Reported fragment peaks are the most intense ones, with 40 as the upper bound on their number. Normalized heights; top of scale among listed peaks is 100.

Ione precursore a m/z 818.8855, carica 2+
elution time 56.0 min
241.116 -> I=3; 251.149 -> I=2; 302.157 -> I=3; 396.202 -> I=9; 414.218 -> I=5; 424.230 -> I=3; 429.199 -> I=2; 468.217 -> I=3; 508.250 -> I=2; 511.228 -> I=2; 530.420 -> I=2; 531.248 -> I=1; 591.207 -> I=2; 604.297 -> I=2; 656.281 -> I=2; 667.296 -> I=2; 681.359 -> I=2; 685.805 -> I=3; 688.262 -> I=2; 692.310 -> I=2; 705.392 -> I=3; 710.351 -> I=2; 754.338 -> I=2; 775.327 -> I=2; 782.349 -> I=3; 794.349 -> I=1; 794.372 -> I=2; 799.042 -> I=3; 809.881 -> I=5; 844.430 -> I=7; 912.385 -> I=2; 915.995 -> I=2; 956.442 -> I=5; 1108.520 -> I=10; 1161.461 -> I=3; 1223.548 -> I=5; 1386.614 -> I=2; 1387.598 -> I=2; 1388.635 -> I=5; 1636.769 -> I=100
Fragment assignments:
681.359 → y5
844.430 → y6
1108.520 → y8
1223.548 → y9
1386.614 → y10
251.149 → b2
414.218 → b3
692.310 → b5
396.202 → b3-H2O
511.228 → b4-H2O
775.327 → b6-H2O
809.881 → prec-H2O++
1636.769 → prec
Ranked matches: {"HLYDYTYETYIR": 0.99}
Modified residues: none | Chemical formula: C77H105N17O23 | Calculated mass: 1635.7569 Da | Precursor error: -0.3 ppm | Intensity explained: 69% | Bond coverage: 6 of 11 | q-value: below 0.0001 | Neutral mass: 1635.756 Da

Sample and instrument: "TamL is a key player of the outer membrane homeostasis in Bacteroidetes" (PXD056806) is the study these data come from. Organism of origin: Flavobacterium johnsoniae. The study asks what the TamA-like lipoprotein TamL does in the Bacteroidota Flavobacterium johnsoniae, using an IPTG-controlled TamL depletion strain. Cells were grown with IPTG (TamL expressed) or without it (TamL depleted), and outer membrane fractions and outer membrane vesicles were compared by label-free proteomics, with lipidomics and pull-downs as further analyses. Sample details: medium: CYE medium. Proteolysis was carried out with trypsin. MS/MS acquired on timsTOF Pro.